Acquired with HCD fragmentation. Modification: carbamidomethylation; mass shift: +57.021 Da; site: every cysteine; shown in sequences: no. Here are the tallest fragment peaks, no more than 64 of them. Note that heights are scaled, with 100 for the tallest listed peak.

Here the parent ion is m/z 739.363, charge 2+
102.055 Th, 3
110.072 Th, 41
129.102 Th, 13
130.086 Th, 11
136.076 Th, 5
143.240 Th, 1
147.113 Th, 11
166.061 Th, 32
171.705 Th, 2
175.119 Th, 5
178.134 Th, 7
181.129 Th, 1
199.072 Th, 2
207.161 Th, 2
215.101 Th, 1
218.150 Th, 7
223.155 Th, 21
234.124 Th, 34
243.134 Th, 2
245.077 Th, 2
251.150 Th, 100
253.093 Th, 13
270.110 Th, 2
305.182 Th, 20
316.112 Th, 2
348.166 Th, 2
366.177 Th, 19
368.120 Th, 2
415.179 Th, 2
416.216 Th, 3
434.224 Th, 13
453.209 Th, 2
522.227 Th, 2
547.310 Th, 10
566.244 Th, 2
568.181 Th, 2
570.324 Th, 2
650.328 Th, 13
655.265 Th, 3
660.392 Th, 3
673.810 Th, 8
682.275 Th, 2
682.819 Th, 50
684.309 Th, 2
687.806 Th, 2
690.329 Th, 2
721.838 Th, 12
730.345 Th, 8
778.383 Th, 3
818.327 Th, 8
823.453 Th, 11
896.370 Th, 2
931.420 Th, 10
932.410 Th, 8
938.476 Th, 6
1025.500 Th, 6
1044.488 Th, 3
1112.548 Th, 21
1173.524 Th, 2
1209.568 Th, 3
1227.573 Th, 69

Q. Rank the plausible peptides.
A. LHDSSDYLLESAK (99%)

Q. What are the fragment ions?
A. 102.055 Imm-E; 110.072 Imm-H; 129.102 y1-H2O; 130.086 y1-NH3; 136.076 Imm-Y; 147.113 y1; 218.150 y2; 223.155 a2; 243.134 LE internal; 251.150 b2; 253.093 HD internal; 305.182 y3; 348.166 b3-H2O; 366.177 b3; 416.216 y4-H2O; 434.224 y4; 453.209 b4; 522.227 b5-H2O; 547.310 y5; 655.265 b6; 660.392 y6; 673.810 y12-H2O 2+; 682.819 y12 2+; 818.327 b7; 823.453 y7; 931.420 b8; 938.476 y8; 1044.488 b9; 1112.548 y10; 1209.568 y11-H2O; 1227.573 y11

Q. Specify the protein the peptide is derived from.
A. Ceramide synthase 2 (CERS2, Q96G23), residues 238 to 250.

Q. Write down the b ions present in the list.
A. b2, b3, b4, b6, b7, b8 and b9.